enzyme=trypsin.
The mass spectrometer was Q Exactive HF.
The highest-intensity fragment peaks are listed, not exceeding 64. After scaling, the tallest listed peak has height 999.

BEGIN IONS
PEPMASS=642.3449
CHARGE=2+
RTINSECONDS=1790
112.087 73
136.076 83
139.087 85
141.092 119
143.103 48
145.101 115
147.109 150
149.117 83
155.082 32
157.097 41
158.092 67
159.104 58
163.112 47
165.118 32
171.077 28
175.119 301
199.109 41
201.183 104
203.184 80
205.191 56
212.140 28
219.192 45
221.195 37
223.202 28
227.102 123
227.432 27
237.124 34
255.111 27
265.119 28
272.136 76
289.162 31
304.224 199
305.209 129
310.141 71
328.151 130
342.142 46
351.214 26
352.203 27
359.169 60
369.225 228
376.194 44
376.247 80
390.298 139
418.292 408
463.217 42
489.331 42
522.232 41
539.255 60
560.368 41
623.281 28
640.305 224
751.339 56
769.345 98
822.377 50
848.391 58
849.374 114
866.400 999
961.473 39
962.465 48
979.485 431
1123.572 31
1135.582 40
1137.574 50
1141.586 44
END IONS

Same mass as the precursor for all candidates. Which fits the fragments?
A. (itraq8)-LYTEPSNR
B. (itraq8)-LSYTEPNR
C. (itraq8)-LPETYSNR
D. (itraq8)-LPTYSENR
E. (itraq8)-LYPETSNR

Option: C; peptide: (itraq8)-LPETYSNR.

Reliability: confident
Annotation:
y7	866.400
b1	418.292
y1	175.119
y5	640.305
a1	390.298
internal PET	328.151
internal PE	227.102
y7-NH3	849.374
y6	769.345
immonium Y	136.076
y2-NH3	272.136
immonium R-NH3	112.087
internal PET-H2O	310.141
y1-NH3	158.092
y3-NH3	359.169
y4	539.255
y7-H2O	848.391
y6-H2O	751.339
y3	376.194
internal PE-CO	199.109
y4-NH3	522.232
internal TY-CO	237.124
y2	289.162
internal TY	265.119
y5-NH3	623.281